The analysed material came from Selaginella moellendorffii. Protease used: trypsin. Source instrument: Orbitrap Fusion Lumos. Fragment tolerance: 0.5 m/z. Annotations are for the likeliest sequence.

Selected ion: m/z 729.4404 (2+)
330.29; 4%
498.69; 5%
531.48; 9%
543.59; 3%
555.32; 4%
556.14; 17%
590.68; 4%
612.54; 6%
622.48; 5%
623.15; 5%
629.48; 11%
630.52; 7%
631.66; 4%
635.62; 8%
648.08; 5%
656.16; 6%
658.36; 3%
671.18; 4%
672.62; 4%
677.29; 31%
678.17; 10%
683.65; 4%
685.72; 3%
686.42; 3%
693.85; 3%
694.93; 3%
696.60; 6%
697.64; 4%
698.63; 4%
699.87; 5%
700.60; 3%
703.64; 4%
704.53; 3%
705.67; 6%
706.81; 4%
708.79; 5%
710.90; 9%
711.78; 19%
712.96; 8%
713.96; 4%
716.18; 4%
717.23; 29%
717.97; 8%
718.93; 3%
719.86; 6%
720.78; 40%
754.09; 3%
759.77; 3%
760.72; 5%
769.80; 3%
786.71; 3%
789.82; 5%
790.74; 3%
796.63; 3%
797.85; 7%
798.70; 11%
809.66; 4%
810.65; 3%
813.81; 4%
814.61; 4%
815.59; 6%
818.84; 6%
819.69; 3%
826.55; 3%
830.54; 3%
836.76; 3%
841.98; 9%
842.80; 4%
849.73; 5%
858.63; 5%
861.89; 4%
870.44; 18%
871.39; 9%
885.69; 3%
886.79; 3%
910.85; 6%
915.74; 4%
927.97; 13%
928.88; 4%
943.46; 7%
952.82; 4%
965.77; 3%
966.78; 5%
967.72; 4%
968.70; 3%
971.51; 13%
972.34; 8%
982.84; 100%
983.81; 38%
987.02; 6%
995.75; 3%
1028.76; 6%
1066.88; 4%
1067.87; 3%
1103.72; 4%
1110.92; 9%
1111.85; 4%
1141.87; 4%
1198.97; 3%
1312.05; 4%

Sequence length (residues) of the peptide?
Its length is 13 residues.

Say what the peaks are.
ion	m/z
y9	982.84
y10	1110.92
b3-18	330.29
b5-18	555.32
y10^2+ or b5-17	556.14
p-18^2+	720.78
y9 13C	983.81
y10 13C	1111.85

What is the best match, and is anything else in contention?
FSIKPNVEILGLK - 99%

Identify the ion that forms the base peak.
That peak, m/z 982.84, is y9: the last 9 residues (PNVEILGLK), charge 1+.